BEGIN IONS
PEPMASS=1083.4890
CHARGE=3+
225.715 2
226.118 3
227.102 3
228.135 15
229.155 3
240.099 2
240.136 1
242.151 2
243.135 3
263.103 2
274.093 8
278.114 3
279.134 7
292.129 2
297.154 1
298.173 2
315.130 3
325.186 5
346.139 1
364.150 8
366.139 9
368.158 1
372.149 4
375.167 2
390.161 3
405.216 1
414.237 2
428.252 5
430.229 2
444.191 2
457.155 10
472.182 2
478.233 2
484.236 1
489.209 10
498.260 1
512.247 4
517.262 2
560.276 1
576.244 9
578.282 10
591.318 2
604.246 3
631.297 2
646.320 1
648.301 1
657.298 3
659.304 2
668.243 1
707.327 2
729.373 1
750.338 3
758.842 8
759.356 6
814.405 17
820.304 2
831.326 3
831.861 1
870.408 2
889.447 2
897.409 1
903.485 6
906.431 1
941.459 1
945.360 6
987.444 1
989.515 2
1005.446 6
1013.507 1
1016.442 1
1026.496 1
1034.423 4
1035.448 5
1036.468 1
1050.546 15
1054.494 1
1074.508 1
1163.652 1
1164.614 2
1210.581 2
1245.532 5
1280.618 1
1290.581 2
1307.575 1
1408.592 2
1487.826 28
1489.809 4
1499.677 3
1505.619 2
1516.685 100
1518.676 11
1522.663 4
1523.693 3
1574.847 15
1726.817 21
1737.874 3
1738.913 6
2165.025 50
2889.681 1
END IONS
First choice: TIFDTPDEDPNYNPLPEERPGGFAWGEGQ 90%
PTMs: none
Elemental formula: C145H202N36O50
Monoisotopic mass: 3247.4371 Da
Matched intensity: 43%
Cleavages seen: 10 of 28
Protein: Derlin-2 (Derl2, Q8BNI4)
Location: 207-235
Measured neutral mass: 3247.445 Da
Peptide ends: one end was not made by the enzyme
Fragment assignments: 315.130 y_3-H2O; 325.186 internal-NPL; 346.139 internal-FDT-H2O; 364.150 internal-FDT; 372.149 y_4-H2O; 375.167 internal-PNY; 390.161 y_4; 444.191 internal-AWGE; 457.155 internal-PDED; 489.209 internal-PNYN; 512.247 internal-PEER; 560.276 b_5-H2O; 576.244 y_5; 578.282 b_5; 750.338 y_14-NH3^2; 758.842 y_14^2; 987.444 y_10-H2O; 1005.446 y_10; 1034.423 b_9; 1245.532 b_11; 1290.581 y_12; 1408.592 b_12; 1499.677 y_14-NH3; 1505.619 b_13-NH3; 1516.685 y_14; 1522.663 b_13; 1726.817 y_16

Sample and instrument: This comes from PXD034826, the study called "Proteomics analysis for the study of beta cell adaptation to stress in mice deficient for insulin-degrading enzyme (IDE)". Sample: Mus musculus. Sample conditions: strain: NOD; material: pancreatic islets. Digested with trypsin. Data acquired on timsTOF. Fragment m/z values are singly charged equivalents where a charge could be assigned, and as recorded otherwise.